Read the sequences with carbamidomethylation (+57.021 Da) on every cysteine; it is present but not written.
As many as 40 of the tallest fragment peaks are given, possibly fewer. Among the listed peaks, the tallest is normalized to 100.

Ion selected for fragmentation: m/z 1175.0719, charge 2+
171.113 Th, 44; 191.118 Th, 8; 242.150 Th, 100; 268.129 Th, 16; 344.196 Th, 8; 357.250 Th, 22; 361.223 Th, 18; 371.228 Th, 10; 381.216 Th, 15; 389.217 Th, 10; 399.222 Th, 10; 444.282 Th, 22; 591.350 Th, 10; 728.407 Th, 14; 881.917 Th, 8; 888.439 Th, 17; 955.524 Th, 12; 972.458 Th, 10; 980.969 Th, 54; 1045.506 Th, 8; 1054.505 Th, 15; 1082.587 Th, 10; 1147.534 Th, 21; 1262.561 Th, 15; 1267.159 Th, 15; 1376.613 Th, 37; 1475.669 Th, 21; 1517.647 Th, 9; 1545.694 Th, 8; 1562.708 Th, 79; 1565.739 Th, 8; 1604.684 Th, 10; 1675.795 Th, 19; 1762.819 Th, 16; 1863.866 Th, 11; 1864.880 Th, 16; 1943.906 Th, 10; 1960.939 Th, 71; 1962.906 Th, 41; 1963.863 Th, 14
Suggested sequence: GIAFPTSISVNN[+0.9840]CVCHFSPLK
Match confidence: 98%
Calculated monoisotopic mass: 2348.1293 Da; Intensity explained: 81%; Cleavages seen: 16 of 20; Protein match: Proliferation-associated protein 2G4 (PA2G4, Q9UQ80); Residues: 73-93; Measured neutral mass: 2348.129 Da
Matched peaks:
- 171.113: b2
- 242.150: b3
- 357.250: y3
- 361.223: a4
- 389.217: b4
- 399.222: int PTSI
- 444.282: y4
- 591.350: y5
- 728.407: y6
- 881.917: y15^2
- 888.439: y7
- 955.524: b10-18
- 972.458: y17-17^2
- 980.969: y17^2
- 1045.506: y18-18^2
- 1054.505: y18^2
- 1147.534: y9
- 1262.561: y10
- 1376.613: y11
- 1475.669: y12
- 1545.694: y13-17
- 1562.708: y13
- 1675.795: y14
- 1762.819: y15
- 1863.866: y16
- 1864.880: y16+i
- 1943.906: y17-17
- 1960.939: y17

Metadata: The biological source of the sample is Homo sapiens. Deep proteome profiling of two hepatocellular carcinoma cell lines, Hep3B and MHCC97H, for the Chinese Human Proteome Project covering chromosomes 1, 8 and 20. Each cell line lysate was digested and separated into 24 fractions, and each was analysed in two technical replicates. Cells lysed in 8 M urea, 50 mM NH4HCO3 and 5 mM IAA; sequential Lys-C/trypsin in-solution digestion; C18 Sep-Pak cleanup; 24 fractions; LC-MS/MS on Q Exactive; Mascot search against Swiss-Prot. Sample conditions: run type: fraction series; strain: MHCC97H; material: cells; health: hepatocellular carcinoma; method: Q Exactive, data-dependent LC-MS/MS; fraction: fraction 16. The fragments were produced by HCD.